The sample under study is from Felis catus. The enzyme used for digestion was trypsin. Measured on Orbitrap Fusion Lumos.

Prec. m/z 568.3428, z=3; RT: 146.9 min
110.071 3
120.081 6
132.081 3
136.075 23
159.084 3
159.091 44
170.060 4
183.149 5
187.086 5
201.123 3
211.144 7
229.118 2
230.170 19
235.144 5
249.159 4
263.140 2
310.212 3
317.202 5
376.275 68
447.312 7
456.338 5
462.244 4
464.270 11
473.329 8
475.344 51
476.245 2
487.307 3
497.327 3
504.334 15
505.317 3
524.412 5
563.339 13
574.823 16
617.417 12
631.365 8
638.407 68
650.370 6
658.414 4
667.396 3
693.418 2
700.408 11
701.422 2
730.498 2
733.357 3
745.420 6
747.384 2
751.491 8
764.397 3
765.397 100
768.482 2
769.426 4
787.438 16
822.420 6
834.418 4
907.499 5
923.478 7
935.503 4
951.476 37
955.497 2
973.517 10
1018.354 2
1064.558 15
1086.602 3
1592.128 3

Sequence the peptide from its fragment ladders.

The neutral mass of the precursor (m/z 568.3428, 3+) is 1702.007 Da.

We read the y series from the C-terminus, starting from water plus a proton (19.018):
y1 376.275: +357.257 = K(+229.16)
y2 504.334: +128.059 = Q
y3 617.417: +113.083 = L/I
y4 730.498: +113.081 = L/I
Step from the last y ion to MH+: 972.52 = a gap, left open

b-ion series, N-terminus onward, starting at 1.007 (a proton):
b2 456.338: +455.331 = perhaps L/I + L/I, after taking off the terminal +229.16
b4 700.408: +244.070 = perhaps D + E, or M(+15.99) + P (order unknown)
b5 787.438: +87.030 = S
b6 973.517: +186.079 = W
b7 1086.602: +113.085 = L/I
The last b ion falls 598.40 short of MH+ minus water, which corresponds to a gap, left open

Putting the steps together: {455.331}{244.070}SWLLQK(tmt). This is not a full sequence. Leu and Ile weigh the same, so both are written L.

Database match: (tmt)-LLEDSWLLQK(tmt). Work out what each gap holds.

Gap 455.331 -> (tmt)-LL (455.331)
Gap 244.070 -> ED (244.070)
The whole peptide comes to 1702.007 Da, against 1702.007 measured.

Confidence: 0.99
Assignments: {"Imm-W": 159.091, "cleaved tag": 230.170, "y1": 376.275, "b2": 456.338, "y2-NH3": 487.307, "y2": 504.334, "y3": 617.417, "b4": 700.408, "y4": 730.498, "b5-H2O": 769.426, "b5": 787.438, "b6": 973.517, "b7": 1086.602}